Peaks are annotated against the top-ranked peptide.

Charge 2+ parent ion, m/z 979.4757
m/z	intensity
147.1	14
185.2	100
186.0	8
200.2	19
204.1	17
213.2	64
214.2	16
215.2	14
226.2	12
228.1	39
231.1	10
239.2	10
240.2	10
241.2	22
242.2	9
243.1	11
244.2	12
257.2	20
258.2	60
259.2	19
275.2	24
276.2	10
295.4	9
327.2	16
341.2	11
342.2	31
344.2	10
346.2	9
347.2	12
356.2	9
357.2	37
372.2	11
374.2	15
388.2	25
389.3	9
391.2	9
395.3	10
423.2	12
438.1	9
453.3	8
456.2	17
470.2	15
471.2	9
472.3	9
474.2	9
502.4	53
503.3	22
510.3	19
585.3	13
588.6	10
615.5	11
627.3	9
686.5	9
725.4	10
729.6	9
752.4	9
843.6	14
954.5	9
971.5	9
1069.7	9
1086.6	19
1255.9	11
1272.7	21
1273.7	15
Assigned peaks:
ion	m/z
y1	147.1
a2	185.2
b2	213.2
y2-H2O	257.2
y2-NH3	258.2
y2	275.2
b3	342.2
y3	388.2
y3 13C	389.3
b4-H2O	453.3
y4	502.4
y4 13C	503.3
b5	585.3
y5	615.5
b6	686.5
b7-H2O	725.4
y6	729.6
y7	843.6
y8-NH3	954.5
y8	971.5
y9	1086.6
y11	1272.7
y11 13C	1273.7
Possible peptides:
- VIEENTGEDQNNLNIQK	confident
Formula: C80H132N24O33 | Calculated monoisotopic mass: 1956.9389 Da | Backbone bonds with an ion: 13 of 16 | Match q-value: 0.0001 | Protein match: Class E basic helix-loop-helix protein 22 (552277, A0A7M7GXC3) | Position in protein: 289-305

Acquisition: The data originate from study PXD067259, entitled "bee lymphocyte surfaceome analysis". Taxonomy: Apis mellifera. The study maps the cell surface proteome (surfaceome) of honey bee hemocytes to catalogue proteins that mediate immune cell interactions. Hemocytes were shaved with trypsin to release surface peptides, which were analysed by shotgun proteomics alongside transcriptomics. Hemolymph hemocytes pelleted, washed with EDTA-DPBS or EDTA-ABC, cell-surface shaving with trypsin 1 h at 37°C, supernatant further digested 16 h, Omix tip cleanup; nano LC (uPAC column) on Orbitrap Exploris 240, 60 min DDA shotgun. Sample conditions: material: hemocytes; extract: cell-surface tryptic shaving peptides. Proteolysis was carried out with trypsin. MS instrument: Orbitrap Exploris 240 | fragmentation: HCD. Fragment tolerance: 0.5 m/z.